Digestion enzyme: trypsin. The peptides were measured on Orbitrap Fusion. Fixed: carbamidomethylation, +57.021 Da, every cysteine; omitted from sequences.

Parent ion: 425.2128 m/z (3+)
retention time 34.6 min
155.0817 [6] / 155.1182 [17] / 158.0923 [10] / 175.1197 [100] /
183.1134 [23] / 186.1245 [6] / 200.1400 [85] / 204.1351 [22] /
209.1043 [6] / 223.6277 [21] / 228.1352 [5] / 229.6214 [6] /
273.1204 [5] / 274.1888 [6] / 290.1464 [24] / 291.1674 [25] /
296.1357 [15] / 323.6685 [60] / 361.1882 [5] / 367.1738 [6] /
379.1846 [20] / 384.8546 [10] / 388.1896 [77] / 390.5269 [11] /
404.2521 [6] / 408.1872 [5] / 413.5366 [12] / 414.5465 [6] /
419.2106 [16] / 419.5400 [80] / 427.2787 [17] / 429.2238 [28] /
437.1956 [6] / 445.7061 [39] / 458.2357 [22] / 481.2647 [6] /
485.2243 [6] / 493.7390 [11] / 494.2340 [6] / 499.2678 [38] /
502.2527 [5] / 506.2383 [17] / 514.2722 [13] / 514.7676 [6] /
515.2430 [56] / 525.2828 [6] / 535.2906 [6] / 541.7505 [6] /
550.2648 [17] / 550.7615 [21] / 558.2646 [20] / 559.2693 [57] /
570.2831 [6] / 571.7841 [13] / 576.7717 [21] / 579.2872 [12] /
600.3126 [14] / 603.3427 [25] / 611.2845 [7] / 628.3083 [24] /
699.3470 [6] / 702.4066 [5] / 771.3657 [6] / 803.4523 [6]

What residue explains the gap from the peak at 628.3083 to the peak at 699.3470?
gap=71.0387; residue=alanine (A); residue mass=71.0371

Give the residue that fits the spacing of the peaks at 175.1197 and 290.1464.
Difference 115.0267, in line with aspartate (D) (residue mass 115.0269).

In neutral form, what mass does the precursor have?
The value is 1272.617 Da, the product of (m/z − 1.00728) and 3.

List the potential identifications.
- NIRDEAERDR [99%]

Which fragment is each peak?
y1 175.1197
y2 290.1464
y3++ 223.6277
y5++ 323.6685
y6++ 388.1896
y7++ 445.7061
b2 228.1352
b4 499.2678
b5 628.3083
b6 699.3470
b9++ 550.2648
y1-NH3 158.0923
y2-NH3 273.1204
y3-NH3 429.2238
y4-NH3 558.2646
y6-H2O++ 379.1846
y7-NH3++ 437.1956
y8-NH3++ 515.2430
y9-NH3++ 571.7841
b5-NH3 611.2845
b9-NH3++ 541.7505
a2 200.1400
a5 600.3126
prec-H2O+++ 419.2106
prec-NH3+++ 419.5400
b9++ 13C 550.7615

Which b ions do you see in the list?
b2, b4, b5, b6 and b9.

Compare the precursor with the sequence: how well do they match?
The mass error is -0.4 ppm, as the calculated m/z is 425.2130.

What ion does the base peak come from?
The ion observed at m/z 175.1197 is y1. It represents the last residue (R), charge 1+.